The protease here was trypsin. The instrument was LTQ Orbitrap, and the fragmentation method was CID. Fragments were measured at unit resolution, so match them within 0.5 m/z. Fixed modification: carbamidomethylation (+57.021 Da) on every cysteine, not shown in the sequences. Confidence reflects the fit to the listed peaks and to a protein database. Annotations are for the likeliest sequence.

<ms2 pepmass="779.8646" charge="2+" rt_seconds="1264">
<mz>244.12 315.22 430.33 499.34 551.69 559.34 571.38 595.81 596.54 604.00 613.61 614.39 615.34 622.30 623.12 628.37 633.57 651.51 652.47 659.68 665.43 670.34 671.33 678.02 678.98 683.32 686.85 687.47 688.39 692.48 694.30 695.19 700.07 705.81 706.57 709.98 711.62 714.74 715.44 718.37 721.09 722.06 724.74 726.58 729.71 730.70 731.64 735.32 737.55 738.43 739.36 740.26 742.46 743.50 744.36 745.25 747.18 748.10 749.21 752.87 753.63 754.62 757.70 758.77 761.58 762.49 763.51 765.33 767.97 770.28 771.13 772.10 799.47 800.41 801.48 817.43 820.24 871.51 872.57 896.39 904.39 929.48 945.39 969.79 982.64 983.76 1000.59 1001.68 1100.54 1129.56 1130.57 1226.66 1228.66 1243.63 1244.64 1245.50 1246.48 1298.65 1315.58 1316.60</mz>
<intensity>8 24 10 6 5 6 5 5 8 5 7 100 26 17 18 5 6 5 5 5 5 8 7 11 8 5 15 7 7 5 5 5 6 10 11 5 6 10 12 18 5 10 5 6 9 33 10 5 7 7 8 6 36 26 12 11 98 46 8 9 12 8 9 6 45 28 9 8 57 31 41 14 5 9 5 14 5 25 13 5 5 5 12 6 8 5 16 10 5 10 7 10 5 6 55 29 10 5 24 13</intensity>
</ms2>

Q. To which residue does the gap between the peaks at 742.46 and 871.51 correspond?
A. A residue mass of 129.04, that of glutamate (E), matches the observed gap of 129.05.

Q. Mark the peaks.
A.
- 244.12: y2
- 315.22: y3
- 430.33: y4 or b4
- 499.34: y5-H2O
- 559.34: b5
- 614.39: y6
- 615.34: y6 iso1
- 622.30: y11++
- 670.34: b6-H2O
- 678.02: y12-H2O++
- 686.85: y12++
- 730.70: y13++
- 742.46: y7
- 771.13: precursor-H2O++
- 800.41: b7-NH3
- 801.48: b7-NH3 iso1
- 817.43: b7
- 871.51: y8
- 872.57: y8 iso1
- 945.39: b8
- 1000.59: y9
- 1001.68: y9 iso1
- 1129.56: y10 or b10
- 1226.66: b11-H2O or y11-NH3
- 1243.63: y11
- 1244.64: b11
- 1245.50: b11 iso1
- 1298.65: b12-NH3
- 1315.58: b12
- 1316.60: b12 iso1

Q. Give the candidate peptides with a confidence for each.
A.
  VSENEEEKPSDAPK (0.99)

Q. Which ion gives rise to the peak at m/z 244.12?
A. m/z 244.12 represents y2, namely the last 2 residues (PK), charge 1+.